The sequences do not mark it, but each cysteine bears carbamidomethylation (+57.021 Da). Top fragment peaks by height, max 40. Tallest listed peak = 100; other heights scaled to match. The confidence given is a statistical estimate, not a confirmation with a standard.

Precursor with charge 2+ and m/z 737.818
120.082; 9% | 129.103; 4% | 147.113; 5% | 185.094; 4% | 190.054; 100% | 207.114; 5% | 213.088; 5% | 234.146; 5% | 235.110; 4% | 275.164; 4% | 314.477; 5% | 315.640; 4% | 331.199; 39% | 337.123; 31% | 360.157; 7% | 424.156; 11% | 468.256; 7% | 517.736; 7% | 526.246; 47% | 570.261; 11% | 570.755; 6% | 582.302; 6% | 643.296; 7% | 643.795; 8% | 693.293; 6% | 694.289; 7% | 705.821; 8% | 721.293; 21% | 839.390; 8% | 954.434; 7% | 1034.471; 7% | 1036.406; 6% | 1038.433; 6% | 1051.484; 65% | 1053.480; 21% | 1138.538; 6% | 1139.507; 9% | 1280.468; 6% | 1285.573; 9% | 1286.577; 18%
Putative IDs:
1. [Acetyl]-M[Oxidation]FSPDQENHPSK, 99%
PTMs: acetylation on the N-terminus and oxidation on M1
Theoretical neutral mass: 1473.6194 Da
Intensity explained: 75%
Source protein: E3 ubiquitin-protein ligase pellino homolog 1 (PELI1, Q96FA3)
Species: Homo sapiens
Observed mass: 1473.621 Da
Stretches of unproven order: D5-E7
Explained peaks:
  120.08 F immonium
  129.10 y1-H2O
  147.11 y1
  185.09 int SP
  190.05 b1
  207.11 int FS-CO
  213.09 int PD
  234.15 y2
  235.11 int FS
  331.20 y3
  337.12 b2
  360.16 b3-CH4SO
  424.16 b3
  468.26 y4
  517.74 y9-NH3^2
  526.25 y9^2
  582.30 y5
  643.30 y11^2
  643.80 y11^2 iso1
  705.82 precursor-CH4SO^2
  721.29 int PDQENH
  954.43 y8
  1051.48 y9

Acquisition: This sample is of Homo sapiens origin. The proteins underwent trypsin digestion. Fragmentation | HCD.